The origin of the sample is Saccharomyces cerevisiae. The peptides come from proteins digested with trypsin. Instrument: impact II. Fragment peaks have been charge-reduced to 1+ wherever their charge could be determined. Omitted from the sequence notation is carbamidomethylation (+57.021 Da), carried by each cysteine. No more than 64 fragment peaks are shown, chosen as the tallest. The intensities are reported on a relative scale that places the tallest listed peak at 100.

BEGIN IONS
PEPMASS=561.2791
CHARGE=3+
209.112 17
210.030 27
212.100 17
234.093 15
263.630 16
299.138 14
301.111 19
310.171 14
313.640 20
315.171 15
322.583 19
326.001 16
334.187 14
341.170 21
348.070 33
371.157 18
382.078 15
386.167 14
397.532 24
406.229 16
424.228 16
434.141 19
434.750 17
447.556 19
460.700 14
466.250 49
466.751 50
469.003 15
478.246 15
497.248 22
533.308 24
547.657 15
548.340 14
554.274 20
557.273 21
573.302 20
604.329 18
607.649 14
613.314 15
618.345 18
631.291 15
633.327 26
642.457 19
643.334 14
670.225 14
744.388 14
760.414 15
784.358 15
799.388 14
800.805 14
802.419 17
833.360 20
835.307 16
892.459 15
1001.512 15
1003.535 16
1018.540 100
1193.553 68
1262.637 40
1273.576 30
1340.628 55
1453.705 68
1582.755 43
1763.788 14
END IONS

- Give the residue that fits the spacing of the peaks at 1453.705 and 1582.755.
  They sit 129.050 apart, and that matches glutamate (E) (residue mass 129.043).

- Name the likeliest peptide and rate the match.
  {"VELFCWSKPETSAK": 0.99}

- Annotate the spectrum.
  406.229 [y4], 760.414 [y7], 424.228 [y8²⁺], 1193.553 [y10], 1340.628 [y11], 1453.705 [y12], 1582.755 [y13], 631.291 [b5-H2O]

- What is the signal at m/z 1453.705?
  That's y12 at m/z 1453.705, in other words the last 12 residues (LFCWSKPETSAK), charge 1+.

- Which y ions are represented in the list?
  y4, y7, y8, y10, y11, y12 and y13.

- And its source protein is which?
  Serine--tRNA ligase, mitochondrial (DIA4, P38705), residues 306 to 319.

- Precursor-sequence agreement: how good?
  The m/z calculates to 561.2800, so the error is -1.6 ppm.